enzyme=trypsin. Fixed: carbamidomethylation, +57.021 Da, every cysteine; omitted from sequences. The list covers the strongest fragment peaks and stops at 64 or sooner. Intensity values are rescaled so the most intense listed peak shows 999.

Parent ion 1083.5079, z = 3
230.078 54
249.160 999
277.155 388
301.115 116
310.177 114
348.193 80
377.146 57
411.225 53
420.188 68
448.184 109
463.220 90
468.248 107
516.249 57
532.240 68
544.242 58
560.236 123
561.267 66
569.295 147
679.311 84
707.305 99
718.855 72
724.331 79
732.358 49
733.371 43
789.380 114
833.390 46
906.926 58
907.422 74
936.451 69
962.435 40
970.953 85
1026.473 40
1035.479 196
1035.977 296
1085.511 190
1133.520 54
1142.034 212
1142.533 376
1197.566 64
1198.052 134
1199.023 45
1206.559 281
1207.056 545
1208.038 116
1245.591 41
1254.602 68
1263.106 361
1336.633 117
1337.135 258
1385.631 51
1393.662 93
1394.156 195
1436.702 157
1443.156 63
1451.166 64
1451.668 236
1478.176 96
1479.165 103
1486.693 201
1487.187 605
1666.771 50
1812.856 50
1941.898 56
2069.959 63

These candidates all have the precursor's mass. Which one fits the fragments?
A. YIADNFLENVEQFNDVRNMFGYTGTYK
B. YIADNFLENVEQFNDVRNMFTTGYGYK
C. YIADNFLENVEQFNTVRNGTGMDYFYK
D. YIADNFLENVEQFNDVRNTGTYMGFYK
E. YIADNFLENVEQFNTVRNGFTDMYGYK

YIADNFLENVEQFNDVRNMFGYTGTYK, listed as A. b and y ions matched: 26 for A, 22 for B, 18 for C, 20 for D and 18 for E.

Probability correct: 99%
Explained peaks:
y2 +YK: 310.177
y3 +T: 411.225
y4 +G: 468.248
y5 +T: 569.295
y6 +Y: 732.358
y7 +G: 789.380
y8 +F: 936.451
y12: 1436.702
y12^2: 718.855
y14^2 +ND: 833.390
y15 +F: 1812.856
y15^2: 906.926
y16^2 +Q: 970.953
y17 +E: 2069.959
y17^2: 1035.479
y19^2 +NV: 1142.034
y20^2 +E: 1206.559
y21^2 +L: 1263.106
y22^2 +F: 1336.633
y23^2 +N: 1393.662
y24^2 +D: 1451.166
y25^2 +A: 1486.693
b2 +YI: 277.155
b3 +A: 348.193
b4 +D: 463.220
b6 +NF: 724.331
y16-NH3^2: 962.435
y17-H2O^2: 1026.473
y19-NH3^2: 1133.520
y20-NH3^2: 1198.052
y25-NH3^2: 1478.176
b5-NH3: 560.236
b6-NH3: 707.305
a2: 249.160
internal DN: 230.078
internal ADN: 301.115
internal DNF: 377.146
internal ADNF: 448.184
y15^2 M+1: 907.422
y17^2 M+1: 1035.977
y19^2 M+1: 1142.533
y20^2 M+1: 1207.056
y22^2 M+1: 1337.135
y23^2 M+1: 1394.156
y25^2 M+1: 1487.187